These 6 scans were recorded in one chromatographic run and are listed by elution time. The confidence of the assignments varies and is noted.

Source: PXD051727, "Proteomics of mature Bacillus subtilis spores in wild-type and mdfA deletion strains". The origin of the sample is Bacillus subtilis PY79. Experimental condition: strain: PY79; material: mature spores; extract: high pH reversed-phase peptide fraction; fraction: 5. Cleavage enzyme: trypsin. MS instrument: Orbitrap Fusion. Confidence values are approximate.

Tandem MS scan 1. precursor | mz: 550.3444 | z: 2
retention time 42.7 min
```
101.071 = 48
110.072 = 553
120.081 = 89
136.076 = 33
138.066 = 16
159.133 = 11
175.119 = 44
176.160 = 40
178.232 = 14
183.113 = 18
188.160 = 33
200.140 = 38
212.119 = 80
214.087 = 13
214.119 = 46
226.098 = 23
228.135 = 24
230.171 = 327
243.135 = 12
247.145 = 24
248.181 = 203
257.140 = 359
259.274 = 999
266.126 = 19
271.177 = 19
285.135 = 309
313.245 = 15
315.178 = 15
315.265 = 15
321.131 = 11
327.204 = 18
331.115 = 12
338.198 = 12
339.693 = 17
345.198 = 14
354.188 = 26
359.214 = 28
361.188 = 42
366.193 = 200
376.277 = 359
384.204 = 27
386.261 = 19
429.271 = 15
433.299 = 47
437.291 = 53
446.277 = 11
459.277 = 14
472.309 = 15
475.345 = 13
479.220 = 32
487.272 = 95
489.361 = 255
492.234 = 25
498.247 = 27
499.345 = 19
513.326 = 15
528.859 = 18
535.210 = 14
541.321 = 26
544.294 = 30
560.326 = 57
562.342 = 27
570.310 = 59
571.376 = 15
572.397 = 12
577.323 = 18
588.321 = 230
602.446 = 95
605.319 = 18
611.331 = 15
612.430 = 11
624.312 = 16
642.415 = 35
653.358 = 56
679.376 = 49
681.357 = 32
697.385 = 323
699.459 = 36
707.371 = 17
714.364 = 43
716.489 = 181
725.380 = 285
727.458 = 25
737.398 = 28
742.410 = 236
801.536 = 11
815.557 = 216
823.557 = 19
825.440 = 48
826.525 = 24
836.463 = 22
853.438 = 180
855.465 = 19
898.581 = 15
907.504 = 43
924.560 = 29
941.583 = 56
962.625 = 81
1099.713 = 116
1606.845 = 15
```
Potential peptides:
1) HFVNIIK[+229.1629] (0.99)
PTMs: a TMT 6/10/11-plex tag on K7; Monoisotopic mass: 1098.6753 Da; Error: -0.9 ppm
Fragment assignments: 110.072 -> imm(H), 120.081 -> imm(F), 230.171 -> whole tag, 257.140 -> a2, 285.135 -> b2, 327.204 -> internal-VNI, 361.188 -> internal-FVN, 366.193 -> b3-H2O, 376.277 -> y1, 384.204 -> b3, 489.361 -> y2, 498.247 -> b4, 602.446 -> y3, 611.331 -> b5, 699.459 -> y4-NH3, 716.489 -> y4, 815.557 -> y5, 962.625 -> y6

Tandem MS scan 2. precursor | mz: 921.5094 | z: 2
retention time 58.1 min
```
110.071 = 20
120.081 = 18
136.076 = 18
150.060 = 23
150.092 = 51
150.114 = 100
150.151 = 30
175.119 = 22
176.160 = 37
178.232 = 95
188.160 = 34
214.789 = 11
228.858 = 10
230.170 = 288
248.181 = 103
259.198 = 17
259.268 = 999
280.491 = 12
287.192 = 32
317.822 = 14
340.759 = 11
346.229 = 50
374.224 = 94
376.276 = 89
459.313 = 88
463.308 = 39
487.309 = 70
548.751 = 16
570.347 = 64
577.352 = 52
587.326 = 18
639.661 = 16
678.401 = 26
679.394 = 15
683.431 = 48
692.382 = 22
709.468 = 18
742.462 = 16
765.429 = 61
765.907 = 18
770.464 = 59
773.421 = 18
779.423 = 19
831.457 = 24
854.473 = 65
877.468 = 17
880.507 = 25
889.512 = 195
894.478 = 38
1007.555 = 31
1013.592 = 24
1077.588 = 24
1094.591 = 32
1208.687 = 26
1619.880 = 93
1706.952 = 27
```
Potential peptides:
1) [+229.1629]-GSLM[+15.9949]LSLESTNSK[+229.1629] at M+1 (0.99)
PTMs: a TMT 6/10/11-plex tag on the N-terminus, oxidation on M4 and a TMT 6/10/11-plex tag on K13; Monoisotopic mass: 1840.0018 Da
Fragment assignments: 230.170 -> whole tag, 259.198 -> a1, 287.192 -> b1, 346.229 -> a2, 374.224 -> b2, 376.276 -> y1, 459.313 -> a3, 463.308 -> y2, 487.309 -> b3, 570.347 -> b4-CH4SO, 577.352 -> y3, 678.401 -> y4, 683.431 -> b5-CH4SO, 765.429 -> y5, 770.464 -> b6-CH4SO, 894.478 -> y6, 1007.555 -> y7, 1094.591 -> y8

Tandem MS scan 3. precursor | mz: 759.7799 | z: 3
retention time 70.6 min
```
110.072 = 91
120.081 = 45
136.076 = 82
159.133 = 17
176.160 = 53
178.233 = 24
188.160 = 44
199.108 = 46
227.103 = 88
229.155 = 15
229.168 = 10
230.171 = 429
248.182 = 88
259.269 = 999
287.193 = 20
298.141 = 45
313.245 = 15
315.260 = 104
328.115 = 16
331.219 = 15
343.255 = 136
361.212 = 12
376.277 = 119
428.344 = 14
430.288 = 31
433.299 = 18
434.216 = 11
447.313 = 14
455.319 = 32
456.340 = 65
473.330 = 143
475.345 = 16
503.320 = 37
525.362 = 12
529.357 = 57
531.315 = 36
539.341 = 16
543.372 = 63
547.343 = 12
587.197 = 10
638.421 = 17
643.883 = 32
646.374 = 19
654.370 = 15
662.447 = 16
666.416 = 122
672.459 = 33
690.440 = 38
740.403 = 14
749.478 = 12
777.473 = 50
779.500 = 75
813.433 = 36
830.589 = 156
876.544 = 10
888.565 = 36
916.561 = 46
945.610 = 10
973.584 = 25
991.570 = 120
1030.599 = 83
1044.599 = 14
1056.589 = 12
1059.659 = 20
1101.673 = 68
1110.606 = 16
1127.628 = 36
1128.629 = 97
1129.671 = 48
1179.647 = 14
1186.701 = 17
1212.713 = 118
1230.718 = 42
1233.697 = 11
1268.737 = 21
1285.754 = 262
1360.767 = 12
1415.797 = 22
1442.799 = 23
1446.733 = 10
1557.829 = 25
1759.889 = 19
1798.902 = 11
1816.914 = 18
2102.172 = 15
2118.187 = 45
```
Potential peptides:
1) [+229.1629]-IISFSVDPENDK[+229.1629]PK[+229.1629] at M+1 (0.99)
PTMs: a TMT 6/10/11-plex tag on the N-terminus, a TMT 6/10/11-plex tag on K12 and a TMT 6/10/11-plex tag on K14; Monoisotopic mass: 2275.3032 Da
Fragment assignments: 120.081 -> imm(F), 230.171 -> whole tag, 315.260 -> a1, 343.255 -> b1, 376.277 -> y1, 428.344 -> a2, 455.319 -> y2-H2O, 456.340 -> b2, 473.330 -> y2, 525.362 -> b3-H2O, 543.372 -> b3, 662.447 -> a4, 690.440 -> b4, 749.478 -> a5, 777.473 -> b5, 813.433 -> internal-PENDK[+229.1629], 830.589 -> y3, 876.544 -> b6, 945.610 -> y4, 991.570 -> b7, 1059.659 -> y5, 1268.737 -> y7-NH3, 1285.754 -> y7, 1446.733 -> b11

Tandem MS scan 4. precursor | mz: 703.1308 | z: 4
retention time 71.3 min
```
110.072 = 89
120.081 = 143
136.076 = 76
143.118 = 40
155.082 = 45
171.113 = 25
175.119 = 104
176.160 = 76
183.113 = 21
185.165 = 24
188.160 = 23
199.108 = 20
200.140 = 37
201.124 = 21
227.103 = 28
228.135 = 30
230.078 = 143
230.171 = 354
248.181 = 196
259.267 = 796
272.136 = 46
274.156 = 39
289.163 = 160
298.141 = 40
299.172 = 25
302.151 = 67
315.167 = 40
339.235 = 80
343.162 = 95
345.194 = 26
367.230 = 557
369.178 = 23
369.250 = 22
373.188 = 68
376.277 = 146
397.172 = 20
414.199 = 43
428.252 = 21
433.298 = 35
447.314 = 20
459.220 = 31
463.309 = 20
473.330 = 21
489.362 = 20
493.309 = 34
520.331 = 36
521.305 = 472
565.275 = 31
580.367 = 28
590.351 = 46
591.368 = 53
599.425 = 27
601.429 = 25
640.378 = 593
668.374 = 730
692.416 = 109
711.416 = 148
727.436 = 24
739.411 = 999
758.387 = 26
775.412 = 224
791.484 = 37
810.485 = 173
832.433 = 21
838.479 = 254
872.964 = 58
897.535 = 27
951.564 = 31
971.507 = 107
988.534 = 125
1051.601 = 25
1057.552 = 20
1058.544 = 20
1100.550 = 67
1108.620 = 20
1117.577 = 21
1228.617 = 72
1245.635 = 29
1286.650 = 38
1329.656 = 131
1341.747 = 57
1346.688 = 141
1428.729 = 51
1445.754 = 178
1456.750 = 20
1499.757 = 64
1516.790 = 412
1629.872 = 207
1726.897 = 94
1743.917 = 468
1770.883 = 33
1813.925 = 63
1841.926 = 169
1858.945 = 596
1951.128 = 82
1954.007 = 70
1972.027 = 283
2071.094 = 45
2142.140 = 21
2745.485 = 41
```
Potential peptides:
1) [+229.1629]-HPGFAVLN[+0.9840]NIAVTQEGRPLFENR (0.80)
2) [+229.1629]-HPGFAVLNN[+0.9840]IAVTQEGRPLFENR (0.20)
Too few site-determining ions to place the modification firmly.
Fragment assignments for the leading candidate: 110.072 -> imm(H), 120.081 -> imm(F), 143.118 -> internal-AV-CO, 155.082 -> internal-PG, 171.113 -> internal-AV, 175.119 -> y1, 183.113 -> internal-VT-H2O, 200.140 -> internal-NI-CO, 201.124 -> internal-VT, 228.135 -> internal-NI, 230.078 -> internal-N[+0.9840]N, 230.171 -> whole tag, 272.136 -> y2-NH3, 289.163 -> y2, 299.172 -> internal-NIA, 302.151 -> internal-PGF, 339.235 -> a1, 343.162 -> internal-LN[+0.9840]N, 367.230 -> b1, 373.188 -> internal-PGFA, 414.199 -> internal-N[+0.9840]NIA, 493.309 -> a3, 521.305 -> b3, 565.275 -> y4, 640.378 -> a4, 668.374 -> b4, 711.416 -> a5, 739.411 -> b5, 758.387 -> y6-NH3, 775.412 -> y6, 810.485 -> a6, 838.479 -> b6, 951.564 -> b7, 971.507 -> y8-NH3, 988.534 -> y8, 1100.550 -> y9-NH3, 1117.577 -> y9, 1228.617 -> y10-NH3, 1245.635 -> y10, 1329.656 -> y11-NH3, 1346.688 -> y11, 1428.729 -> y12-NH3, 1445.754 -> y12, 1499.757 -> y13-NH3, 1516.790 -> y13, 1629.872 -> y14, 1726.897 -> y15-NH3, 1743.917 -> y15, 1841.926 -> y16-NH3, 1858.945 -> y16, 1954.007 -> y17-H2O, 1972.027 -> y17, 2071.094 -> y18, 2142.140 -> y19

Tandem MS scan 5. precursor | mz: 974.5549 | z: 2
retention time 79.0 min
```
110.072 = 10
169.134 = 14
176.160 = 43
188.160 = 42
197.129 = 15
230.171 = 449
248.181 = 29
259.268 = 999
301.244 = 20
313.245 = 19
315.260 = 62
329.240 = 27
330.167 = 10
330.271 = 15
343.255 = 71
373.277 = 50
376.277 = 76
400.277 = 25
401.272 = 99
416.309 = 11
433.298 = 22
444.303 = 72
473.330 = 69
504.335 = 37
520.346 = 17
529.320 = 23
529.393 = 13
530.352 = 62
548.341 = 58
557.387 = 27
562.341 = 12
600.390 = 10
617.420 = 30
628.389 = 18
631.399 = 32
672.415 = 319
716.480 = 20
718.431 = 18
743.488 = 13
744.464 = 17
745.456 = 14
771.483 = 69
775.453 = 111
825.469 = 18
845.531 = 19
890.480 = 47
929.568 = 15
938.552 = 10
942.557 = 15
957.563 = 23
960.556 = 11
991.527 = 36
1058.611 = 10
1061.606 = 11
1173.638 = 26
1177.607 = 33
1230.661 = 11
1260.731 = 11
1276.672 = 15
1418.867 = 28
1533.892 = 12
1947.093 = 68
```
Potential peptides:
1) [+229.1629]-LTLDVWTDGSTGPK[+229.1629] (0.90)
PTMs: a TMT 6/10/11-plex tag on the N-terminus and a TMT 6/10/11-plex tag on K14; Monoisotopic mass: 1947.0719 Da; Error: +12.0 ppm
Fragment assignments: 230.171 -> whole tag, 315.260 -> a1, 330.167 -> internal-TLD, 343.255 -> b1, 376.277 -> y1, 416.309 -> a2, 444.303 -> b2, 473.330 -> y2, 529.393 -> a3, 530.352 -> y3, 557.387 -> b3, 631.399 -> y4, 672.415 -> b4, 718.431 -> y5, 743.488 -> a5, 771.483 -> b5, 775.453 -> y6, 890.480 -> y7, 929.568 -> a6, 957.563 -> b6, 991.527 -> y8, 1058.611 -> b7, 1173.638 -> b8, 1177.607 -> y9, 1230.661 -> b9, 1276.672 -> y10

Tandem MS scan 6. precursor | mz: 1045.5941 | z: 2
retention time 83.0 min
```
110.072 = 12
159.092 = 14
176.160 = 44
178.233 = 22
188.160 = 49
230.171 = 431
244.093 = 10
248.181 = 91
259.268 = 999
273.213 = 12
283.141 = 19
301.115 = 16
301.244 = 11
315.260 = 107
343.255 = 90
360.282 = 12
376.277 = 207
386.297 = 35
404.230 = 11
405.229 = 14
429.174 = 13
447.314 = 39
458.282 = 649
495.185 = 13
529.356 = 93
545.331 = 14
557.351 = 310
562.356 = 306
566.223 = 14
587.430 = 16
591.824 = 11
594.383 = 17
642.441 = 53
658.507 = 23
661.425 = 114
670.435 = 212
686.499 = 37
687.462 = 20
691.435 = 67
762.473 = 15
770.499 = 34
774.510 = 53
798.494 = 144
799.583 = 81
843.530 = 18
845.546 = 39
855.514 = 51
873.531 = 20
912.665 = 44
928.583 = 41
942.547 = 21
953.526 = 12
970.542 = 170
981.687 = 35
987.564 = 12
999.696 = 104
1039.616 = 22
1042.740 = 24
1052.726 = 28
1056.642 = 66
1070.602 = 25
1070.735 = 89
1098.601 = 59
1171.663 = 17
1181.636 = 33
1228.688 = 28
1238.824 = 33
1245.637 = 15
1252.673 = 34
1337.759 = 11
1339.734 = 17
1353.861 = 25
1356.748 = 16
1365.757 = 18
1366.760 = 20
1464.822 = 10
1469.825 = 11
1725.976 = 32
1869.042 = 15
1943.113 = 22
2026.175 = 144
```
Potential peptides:
1) [+229.1629]-IDVIQGN[+0.9840]QM[+15.9949]ALVWK[+229.1629] (0.99)
PTMs: a TMT 6/10/11-plex tag on the N-terminus, deamidation on N7, oxidation on M9 and a TMT 6/10/11-plex tag on K14; Monoisotopic mass: 2089.1647 Da; Error: +4.3 ppm
Fragment assignments: 159.092 -> imm(W), 230.171 -> whole tag, 244.093 -> internal-N[+0.9840]Q, 301.115 -> internal-QGN[+0.9840], 315.260 -> a1, 343.255 -> b1, 376.277 -> y1, 429.174 -> internal-QGN[+0.9840]Q, 458.282 -> b2, 529.356 -> a3, 545.331 -> y2-NH3, 557.351 -> b3, 562.356 -> y2, 642.441 -> a4, 661.425 -> y3, 670.435 -> b4, 770.499 -> a5, 774.510 -> y4, 798.494 -> b5, 845.546 -> y5, 855.514 -> b6, 928.583 -> y6-CH4SO, 942.547 -> a7, 970.542 -> b7, 1056.642 -> y7-CH4SO, 1070.602 -> a8, 1098.601 -> b8, 1171.663 -> y8-CH4SO, 1181.636 -> b9-CH4SO, 1228.688 -> y9-CH4SO, 1245.637 -> b9, 1252.673 -> b10-CH4SO, 1356.748 -> y10-CH4SO, 1365.757 -> b11-CH4SO, 1366.760 -> b11-CH4SO isotope, 1464.822 -> b12-CH4SO